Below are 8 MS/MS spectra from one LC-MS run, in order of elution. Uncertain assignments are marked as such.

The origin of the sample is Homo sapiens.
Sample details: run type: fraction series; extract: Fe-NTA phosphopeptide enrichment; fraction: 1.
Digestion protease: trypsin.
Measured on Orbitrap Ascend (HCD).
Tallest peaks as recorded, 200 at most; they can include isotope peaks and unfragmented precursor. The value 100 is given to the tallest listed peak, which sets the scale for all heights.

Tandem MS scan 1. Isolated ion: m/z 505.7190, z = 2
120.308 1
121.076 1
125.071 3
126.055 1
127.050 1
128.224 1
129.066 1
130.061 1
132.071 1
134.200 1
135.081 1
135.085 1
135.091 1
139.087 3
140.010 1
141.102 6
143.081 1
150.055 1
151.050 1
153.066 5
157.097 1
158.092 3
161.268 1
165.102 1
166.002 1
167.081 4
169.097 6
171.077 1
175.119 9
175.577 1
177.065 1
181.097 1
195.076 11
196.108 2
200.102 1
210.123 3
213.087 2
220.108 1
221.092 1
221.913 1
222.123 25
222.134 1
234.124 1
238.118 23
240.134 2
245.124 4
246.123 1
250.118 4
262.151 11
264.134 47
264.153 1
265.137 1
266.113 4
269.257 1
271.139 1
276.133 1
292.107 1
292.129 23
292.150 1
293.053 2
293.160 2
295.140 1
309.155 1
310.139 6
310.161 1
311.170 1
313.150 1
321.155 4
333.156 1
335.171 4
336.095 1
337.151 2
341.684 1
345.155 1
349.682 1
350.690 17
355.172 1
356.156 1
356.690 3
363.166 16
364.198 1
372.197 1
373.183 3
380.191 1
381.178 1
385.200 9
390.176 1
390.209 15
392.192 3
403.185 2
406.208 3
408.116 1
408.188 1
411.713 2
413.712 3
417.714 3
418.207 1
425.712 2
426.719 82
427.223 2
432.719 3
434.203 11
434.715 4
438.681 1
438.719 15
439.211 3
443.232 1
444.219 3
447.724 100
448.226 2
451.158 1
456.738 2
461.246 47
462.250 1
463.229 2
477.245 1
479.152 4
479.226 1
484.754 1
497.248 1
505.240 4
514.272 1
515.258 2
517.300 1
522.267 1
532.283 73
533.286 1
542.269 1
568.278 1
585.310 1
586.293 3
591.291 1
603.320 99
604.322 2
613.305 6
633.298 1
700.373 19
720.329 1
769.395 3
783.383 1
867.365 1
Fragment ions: 175.12 y1 | 262.15 y2 | 390.21 y3 | 461.25 y4 | 532.28 y5 | 603.32 y6 | 700.37 y7 | 350.69 y7++ | 867.37 y8 | 408.12 b3 | 479.15 b4 | 158.09 y1-NH3 | 245.12 y2-NH3 | 372.20 y3-H2O | 373.18 y3-NH3 | 443.23 y4-H2O | 444.22 y4-NH3 | 222.12 y4-H2O++ | 514.27 y5-H2O | 515.26 y5-NH3 | 585.31 y6-H2O | 586.29 y6-NH3 | 293.16 y6-H2O++ | 341.68 y7-H2O++ | 769.40 y8-H3PO4 | 385.20 y8-H3PO4++ | 213.09 b2-H3PO4 | 293.05 b2-H2O | 310.14 b3-H3PO4 | 381.18 b4-H3PO4 | 451.16 a4 | 141.10 PA-CO internal | 143.08 AA internal | 169.10 PA internal | 200.10 AQ internal | 240.13 PAA internal | 271.14 AAQ internal | 311.17 PAAA internal | 336.10 S(+79.97)PA internal | 462.25 y4 isotope | 533.29 y5 isotope | 604.32 y6 isotope
Matches:
1) (+42.01)-TS(+79.97)PAAAQSR: confident
Molecular formula: C37H64N13O18P
Precursor error: +0.5 ppm
Species: Homo sapiens
Stretches of unproven order: none

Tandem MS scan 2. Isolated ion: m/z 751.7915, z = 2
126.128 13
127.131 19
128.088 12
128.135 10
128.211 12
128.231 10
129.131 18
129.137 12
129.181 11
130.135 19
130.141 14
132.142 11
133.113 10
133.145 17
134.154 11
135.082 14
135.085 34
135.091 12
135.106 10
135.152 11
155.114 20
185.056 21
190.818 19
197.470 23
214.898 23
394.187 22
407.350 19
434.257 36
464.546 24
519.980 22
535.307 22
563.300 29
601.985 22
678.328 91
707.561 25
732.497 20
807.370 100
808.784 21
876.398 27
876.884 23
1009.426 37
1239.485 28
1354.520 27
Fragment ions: 434.26 b1 | 563.30 b2 | 678.33 b3 | 807.37 b4 | 1009.43 b6 | 1239.49 b8 | 876.40 b5-H2O | 535.31 a2 | 126.13 reporter | 127.13 reporter | 128.14 reporter | 129.13 reporter | 129.14 reporter | 130.14 reporter | 130.14 reporter | 132.14 reporter | 133.15 reporter | 134.15 reporter | 135.15 reporter
Matches:
1) (+304.21)-EEDESDDDNM: confident
Molecular formula: C51[13C]7H88N12[15N]2O30S
Precursor error: -0.2 ppm
Species: Homo sapiens
Stretches of unproven order: S5-D6, N9-M10

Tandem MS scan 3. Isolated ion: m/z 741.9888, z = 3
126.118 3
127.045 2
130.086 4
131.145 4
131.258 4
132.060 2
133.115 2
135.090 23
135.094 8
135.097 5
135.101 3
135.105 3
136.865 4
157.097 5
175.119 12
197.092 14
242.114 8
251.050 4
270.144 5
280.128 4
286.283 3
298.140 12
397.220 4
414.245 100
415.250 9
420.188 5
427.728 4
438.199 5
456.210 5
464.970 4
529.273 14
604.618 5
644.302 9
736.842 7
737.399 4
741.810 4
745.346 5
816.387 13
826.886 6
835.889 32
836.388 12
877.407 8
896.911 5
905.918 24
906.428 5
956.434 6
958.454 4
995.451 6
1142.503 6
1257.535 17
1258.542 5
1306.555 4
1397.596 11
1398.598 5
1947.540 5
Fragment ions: 175.12 y1 | 414.25 y4 | 529.27 y5 | 644.30 y6 | 745.35 y7 | 816.39 y8 | 958.45 y10 | 736.84 y15++ | 835.89 y17++ | 397.22 y4-NH3 | 826.89 y17-H2O++ | 877.41 y18-H3PO4++ | 905.92 y19-H3PO4++ | 956.43 y20-H3PO4++ | 197.09 b2-H2O | 298.14 b3-H2O | 456.21 b5-H3PO4 | 270.14 PTA internal | 126.12 reporter | 131.15 reporter | 415.25 y4 isotope | 836.39 y17++ isotope | 906.43 y19-H3PO4++ isotope
Matches:
1) (+42.01)-ATTGT(+79.97)PTADRGDAAATDDPAAR: fairly confident
Molecular formula: C85H139N28O40P
Precursor error: +0.2 ppm
Species: Homo sapiens
Stretches of unproven order: A1-T5, P6-T7, A8-D12, P19-A21

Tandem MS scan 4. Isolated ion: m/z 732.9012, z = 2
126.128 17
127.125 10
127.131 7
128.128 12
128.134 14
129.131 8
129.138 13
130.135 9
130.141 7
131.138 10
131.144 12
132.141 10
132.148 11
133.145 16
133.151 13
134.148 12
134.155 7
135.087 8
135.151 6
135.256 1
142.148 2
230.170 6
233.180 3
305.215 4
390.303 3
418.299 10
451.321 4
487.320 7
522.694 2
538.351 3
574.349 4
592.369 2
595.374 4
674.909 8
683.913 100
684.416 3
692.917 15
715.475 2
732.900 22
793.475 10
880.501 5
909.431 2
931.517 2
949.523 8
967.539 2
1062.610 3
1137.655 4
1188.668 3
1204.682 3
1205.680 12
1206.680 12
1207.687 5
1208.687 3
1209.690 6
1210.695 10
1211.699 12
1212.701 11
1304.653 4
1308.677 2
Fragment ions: 451.32 y1 | 538.35 y2 | 595.37 y3 | 793.48 y5 | 880.50 y6 | 418.30 b1 | 949.52 y7-H3PO4 | 487.32 b2-H3PO4 | 574.35 b3-H3PO4 | 390.30 a1 | 683.91 parent-H3PO4++ | 732.90 parent++ | 305.22 cleaved tag | 126.13 reporter | 127.13 reporter | 127.13 reporter | 128.13 reporter | 128.13 reporter | 129.13 reporter | 129.14 reporter | 130.14 reporter | 130.14 reporter | 131.14 reporter | 131.14 reporter | 132.14 reporter | 132.15 reporter | 133.15 reporter | 133.15 reporter | 134.15 reporter | 134.16 reporter | 135.15 reporter | 684.42 parent-H3PO4++ isotope
Matches:
1) (+304.21)-IS(+79.97)SPTGSK(+304.21): fairly confident
2) (+304.21)-ISS(+79.97)PTGSK(+304.21): doubtful
Too few site-determining ions to place the modification firmly.
Molecular formula: C48[13C]14H108N11[15N]4O22P
Precursor error: -0.2 ppm
Species: Homo sapiens
Stretches of unproven order: P4-T5

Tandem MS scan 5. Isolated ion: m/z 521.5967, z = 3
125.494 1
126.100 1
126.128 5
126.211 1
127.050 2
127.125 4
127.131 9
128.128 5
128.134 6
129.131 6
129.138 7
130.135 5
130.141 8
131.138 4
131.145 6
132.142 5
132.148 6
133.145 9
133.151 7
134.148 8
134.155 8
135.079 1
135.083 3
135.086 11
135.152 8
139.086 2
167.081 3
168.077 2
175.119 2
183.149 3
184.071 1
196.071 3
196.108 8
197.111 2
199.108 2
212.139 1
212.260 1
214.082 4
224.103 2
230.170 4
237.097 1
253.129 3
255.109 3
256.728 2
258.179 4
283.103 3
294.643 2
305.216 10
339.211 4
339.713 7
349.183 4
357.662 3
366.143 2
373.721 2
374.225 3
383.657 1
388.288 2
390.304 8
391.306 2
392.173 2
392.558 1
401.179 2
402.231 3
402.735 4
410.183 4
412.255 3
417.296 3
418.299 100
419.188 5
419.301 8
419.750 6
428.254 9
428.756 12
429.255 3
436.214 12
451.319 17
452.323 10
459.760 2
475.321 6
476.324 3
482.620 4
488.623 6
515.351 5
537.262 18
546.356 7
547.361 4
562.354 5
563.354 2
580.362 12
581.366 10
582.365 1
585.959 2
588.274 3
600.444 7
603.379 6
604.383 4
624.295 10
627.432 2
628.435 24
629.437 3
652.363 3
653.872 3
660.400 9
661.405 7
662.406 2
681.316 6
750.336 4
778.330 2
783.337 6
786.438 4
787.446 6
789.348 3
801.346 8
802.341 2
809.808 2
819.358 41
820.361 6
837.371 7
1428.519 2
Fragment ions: 175.12 y1 | 349.18 y3 | 436.21 y4 | 537.26 y5 | 624.30 y6 | 681.32 y7 | 418.30 b1 | 515.35 b2 | 628.44 b3 | 419.19 y4-NH3 | 750.34 y8-H3PO4 | 837.37 y9-H3PO4 | 390.30 a1 | 600.44 a3 | 305.22 cleaved tag | 126.13 reporter | 127.13 reporter | 127.13 reporter | 128.13 reporter | 128.13 reporter | 129.13 reporter | 129.14 reporter | 130.14 reporter | 130.14 reporter | 131.14 reporter | 131.15 reporter | 132.14 reporter | 132.15 reporter | 133.15 reporter | 133.15 reporter | 134.15 reporter | 134.16 reporter | 135.15 reporter | 391.31 a1 isotope | 419.30 b1 isotope | 629.44 b3 isotope
Matches:
1) (+304.21)-LPISS(+79.97)GSTSSSR: fairly confident
2) (+304.21)-LPIS(+79.97)SGSTSSSR: doubtful
Too few site-determining ions to place the modification firmly.
Molecular formula: C55[13C]7H109N16[15N]2O26P
Precursor error: +0.6 ppm
Species: Homo sapiens
Stretches of unproven order: S4-S5

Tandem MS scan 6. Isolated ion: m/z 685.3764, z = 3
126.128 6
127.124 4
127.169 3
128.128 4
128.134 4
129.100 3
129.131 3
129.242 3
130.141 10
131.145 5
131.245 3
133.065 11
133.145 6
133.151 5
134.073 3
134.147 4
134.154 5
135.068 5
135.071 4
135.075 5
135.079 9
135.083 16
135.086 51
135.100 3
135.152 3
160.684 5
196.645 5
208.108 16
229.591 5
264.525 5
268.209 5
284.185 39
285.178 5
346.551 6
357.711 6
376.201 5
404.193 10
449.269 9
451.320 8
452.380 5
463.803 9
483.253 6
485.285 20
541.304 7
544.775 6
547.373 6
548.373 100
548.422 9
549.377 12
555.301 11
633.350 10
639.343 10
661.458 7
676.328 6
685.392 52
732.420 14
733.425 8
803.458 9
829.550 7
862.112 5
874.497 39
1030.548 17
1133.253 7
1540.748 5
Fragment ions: 451.32 y1 | 548.37 y2 | 661.46 y3 | 829.55 y5 | 463.80 y6++ | 449.27 b2 | 633.35 b4 | 732.42 b5 | 803.46 b6 | 874.50 b7 | 1030.55 b9-H3PO4 | 126.13 reporter | 127.12 reporter | 128.13 reporter | 128.13 reporter | 129.13 reporter | 130.14 reporter | 131.15 reporter | 133.15 reporter | 133.15 reporter | 134.15 reporter | 134.15 reporter | 135.15 reporter | 549.38 y2 isotope | 733.43 b5 isotope
Matches:
1) (+304.21)-GSPSVAASS(+79.97)PPAIPK(+304.21): fairly confident
2) (+304.21)-GSPSVAAS(+79.97)SPPAIPK(+304.21): doubtful
Too few site-determining ions to place the modification firmly.
Molecular formula: C76[13C]14H151N18[15N]4O29P
Precursor error: -1.6 ppm
Species: Homo sapiens
Stretches of unproven order: G1-S2, P3-S4, S8-S9, P11-A12

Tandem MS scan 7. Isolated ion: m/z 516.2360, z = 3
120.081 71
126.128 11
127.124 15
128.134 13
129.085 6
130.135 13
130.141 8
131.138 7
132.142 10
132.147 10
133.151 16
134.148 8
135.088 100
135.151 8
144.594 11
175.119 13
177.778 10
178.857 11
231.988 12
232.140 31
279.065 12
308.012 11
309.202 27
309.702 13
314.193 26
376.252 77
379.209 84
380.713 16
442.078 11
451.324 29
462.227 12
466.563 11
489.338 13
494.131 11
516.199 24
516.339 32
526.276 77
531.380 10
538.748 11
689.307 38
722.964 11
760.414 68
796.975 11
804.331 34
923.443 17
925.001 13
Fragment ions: 175.12 y1 | 232.14 y2 | 379.21 y3 | 689.31 y5 | 804.33 y6 | 376.25 b1 | 489.34 b2 | 760.41 b5-H3PO4 | 120.08 immonium F | 126.13 reporter | 127.12 reporter | 128.13 reporter | 130.14 reporter | 130.14 reporter | 131.14 reporter | 132.14 reporter | 132.15 reporter | 133.15 reporter | 134.15 reporter | 135.15 reporter
Matches:
1) (+304.21)-AISS(+79.97)DM(+15.99)YFGR: tentative
2) (+304.21)-AIS(+79.97)SDM(+15.99)YFGR: tentative
Too few site-determining ions to place the modification firmly.
Species: Homo sapiens

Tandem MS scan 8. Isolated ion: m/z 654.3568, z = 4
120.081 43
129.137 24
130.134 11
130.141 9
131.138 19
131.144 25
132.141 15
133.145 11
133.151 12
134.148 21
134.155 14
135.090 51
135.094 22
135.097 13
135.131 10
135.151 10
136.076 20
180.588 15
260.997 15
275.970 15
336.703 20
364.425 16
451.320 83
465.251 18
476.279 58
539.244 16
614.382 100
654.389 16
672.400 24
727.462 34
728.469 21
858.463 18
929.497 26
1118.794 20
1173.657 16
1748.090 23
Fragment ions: 451.32 y1 | 614.38 y2 | 727.46 y3 | 476.28 b2 | 672.40 b4 | 858.46 b6 | 929.50 b7 | 120.08 immonium F | 136.08 immonium Y | 129.14 reporter | 130.13 reporter | 130.14 reporter | 131.14 reporter | 131.14 reporter | 132.14 reporter | 133.15 reporter | 133.15 reporter | 134.15 reporter | 134.16 reporter | 135.15 reporter | 728.47 y3 isotope
Matches:
1) (+304.21)-NGPVEGAFSVYSDFLLYK(+304.21): fairly confident
Molecular formula: C111[13C]14H186N22[15N]4O34
Precursor error: +0.2 ppm
Species: Homo sapiens
Stretches of unproven order: N1-G2, P3-V4, E5-G6, F8-L15